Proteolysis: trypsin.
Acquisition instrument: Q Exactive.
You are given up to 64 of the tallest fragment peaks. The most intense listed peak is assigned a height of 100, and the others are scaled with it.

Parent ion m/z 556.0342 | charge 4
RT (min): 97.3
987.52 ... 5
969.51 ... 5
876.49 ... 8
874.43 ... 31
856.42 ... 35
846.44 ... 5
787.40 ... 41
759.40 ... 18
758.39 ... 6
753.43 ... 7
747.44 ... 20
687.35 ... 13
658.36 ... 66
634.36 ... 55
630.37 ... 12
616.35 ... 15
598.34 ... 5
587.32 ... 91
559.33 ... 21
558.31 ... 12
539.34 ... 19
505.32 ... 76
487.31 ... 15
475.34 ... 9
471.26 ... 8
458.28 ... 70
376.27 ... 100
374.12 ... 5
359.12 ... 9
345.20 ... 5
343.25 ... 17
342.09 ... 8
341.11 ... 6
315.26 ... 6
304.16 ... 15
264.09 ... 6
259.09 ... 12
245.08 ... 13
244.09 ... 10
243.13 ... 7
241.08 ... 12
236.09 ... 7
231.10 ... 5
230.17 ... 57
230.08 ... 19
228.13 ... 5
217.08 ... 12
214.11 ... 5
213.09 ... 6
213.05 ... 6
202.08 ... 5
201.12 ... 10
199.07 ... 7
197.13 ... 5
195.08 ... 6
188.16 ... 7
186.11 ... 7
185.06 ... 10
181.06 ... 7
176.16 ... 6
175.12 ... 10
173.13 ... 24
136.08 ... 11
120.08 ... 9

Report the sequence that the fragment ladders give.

Precursor m/z 556.0342 at 4+ works out to 2220.108 Da neutral mass.

y series | from C-terminus | start H2O + H+ (19.018):
y1 376.27: +357.25 = K(+229.16)
y2 505.32: +129.05 = E
y3 634.36: +129.04 = E
y4 747.44: +113.08 = L/I
y5 876.49: +129.05 = E
Spacing between the final y ion and MH+: 1344.62 = a stretch that the mass alone does not identify

The b-ion series, read from the N-terminus, with a start of 1.007 (one proton):
b1 343.25: +342.24 = L/I with the terminal +229.16
b2 458.28: +115.03 = D
b3 587.32: +129.04 = E
b4 658.36: +71.04 = A
b5 787.40: +129.04 = E
b6 874.43: +87.03 = S
b7 987.52: +113.09 = L/I

Joining the ladders at b 987.52 and y 876.49: 358.11 = a stretch that the mass alone does not identify

Reading, N- to C-terminus: (tmt)-LDEAESL[gap 358.11]ELEEK(tmt) (unresolved stretches are given as masses). L is written for L/I.

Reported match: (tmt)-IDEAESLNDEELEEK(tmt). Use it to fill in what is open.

358.11 Da is NDE, whose residues add up to 358.112.
Its calculated mass is 2220.105 Da, and the precursor gives 2220.108.

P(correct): 99%
What each peak is: 376.27 y1; 587.32 b3; 505.32 y2; 458.28 b2; 658.36 b4; 230.17 intact tag; 634.36 y3; 787.40 b5; 856.42 b6-H2O; 874.43 b6; 173.13 int. SL-CO; 559.33 a3; 747.44 y4; 230.08 int. ND; 759.40 a5; 343.25 b1; 487.31 y2-H2O; 616.35 y3-H2O; 245.08 int. DE; 630.37 a4; 241.08 int. EE-H2O; 217.08 int. ES; 259.09 int. EE; 201.12 int. SL; 359.12 int. NDE; 876.49 y5; 199.07 int. ES-H2O; 243.13 int. EL; 315.26 a1; 341.11 int. NDE-H2O; 228.13 int. LN; 846.44 a6; 374.12 int. DEE; 231.10 int. EE-CO; 969.51 b7-H2O; 987.52 b7; 202.08 int. ND-CO